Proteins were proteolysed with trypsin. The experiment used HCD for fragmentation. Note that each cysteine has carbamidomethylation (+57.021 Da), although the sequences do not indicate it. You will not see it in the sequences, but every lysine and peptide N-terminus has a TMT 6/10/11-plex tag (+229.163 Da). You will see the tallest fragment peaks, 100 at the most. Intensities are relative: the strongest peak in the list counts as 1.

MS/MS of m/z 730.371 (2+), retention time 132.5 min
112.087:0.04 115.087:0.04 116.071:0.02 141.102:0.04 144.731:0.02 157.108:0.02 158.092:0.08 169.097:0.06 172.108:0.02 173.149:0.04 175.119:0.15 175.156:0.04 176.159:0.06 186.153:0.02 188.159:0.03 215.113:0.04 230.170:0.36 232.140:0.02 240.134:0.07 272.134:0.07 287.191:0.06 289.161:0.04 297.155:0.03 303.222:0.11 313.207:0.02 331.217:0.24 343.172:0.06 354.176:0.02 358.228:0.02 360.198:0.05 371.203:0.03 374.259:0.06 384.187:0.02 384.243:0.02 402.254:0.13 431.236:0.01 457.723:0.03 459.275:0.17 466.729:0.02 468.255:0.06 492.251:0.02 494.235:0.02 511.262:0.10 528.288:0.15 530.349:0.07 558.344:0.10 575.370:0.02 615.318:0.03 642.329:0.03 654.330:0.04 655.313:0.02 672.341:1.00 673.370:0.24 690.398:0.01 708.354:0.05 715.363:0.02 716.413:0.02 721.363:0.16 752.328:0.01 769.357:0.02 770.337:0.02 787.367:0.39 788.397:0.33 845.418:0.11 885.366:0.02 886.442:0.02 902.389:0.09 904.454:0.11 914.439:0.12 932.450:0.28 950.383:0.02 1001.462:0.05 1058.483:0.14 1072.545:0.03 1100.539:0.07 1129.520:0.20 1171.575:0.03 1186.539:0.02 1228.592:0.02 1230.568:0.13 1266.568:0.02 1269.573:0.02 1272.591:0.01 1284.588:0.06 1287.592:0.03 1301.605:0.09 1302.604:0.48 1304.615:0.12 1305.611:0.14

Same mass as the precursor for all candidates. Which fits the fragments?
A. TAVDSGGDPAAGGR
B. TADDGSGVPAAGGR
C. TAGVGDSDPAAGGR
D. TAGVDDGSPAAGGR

D = TAGVDDGSPAAGGR.

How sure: near certain, 99%
Matched peaks: 112.087 (immonium R-NH3), 141.102 (int. PA-CO), 157.108 (y1-H2O), 158.092 (y1-NH3), 169.097 (int. PA), 175.119 (y1), 215.113 (y2-NH3), 230.170 (intact tag), 232.140 (y2), 240.134 (int. PAA), 272.134 (y3-NH3), 289.161 (y3), 297.155 (int. PAAG), 303.222 (a1), 331.217 (b1), 343.172 (y4-NH3), 354.176 (int. PAAGG), 360.198 (y4), 374.259 (a2), 384.243 (b2-H2O), 402.254 (b2), 431.236 (y5), 459.275 (b3), 511.262 (y6-NH3), 528.288 (y6), 530.349 (a4), 558.344 (b4), 615.318 (y7), 654.330 (y8-H2O), 655.313 (y8-NH3), 672.341 (y8), 673.370 (b5), 721.363 (precursor-H2O²⁺), 769.357 (y9-H2O), 770.337 (y9-NH3), 787.367 (y9), 788.397 (b6), 845.418 (b7), 885.366 (y10-NH3), 902.389 (y10), 904.454 (a8), 914.439 (b8-H2O), 932.450 (b8), 1001.462 (y11), 1058.483 (y12), 1072.545 (a10), 1100.539 (b10), 1129.520 (y13), 1171.575 (b11), 1228.592 (b12)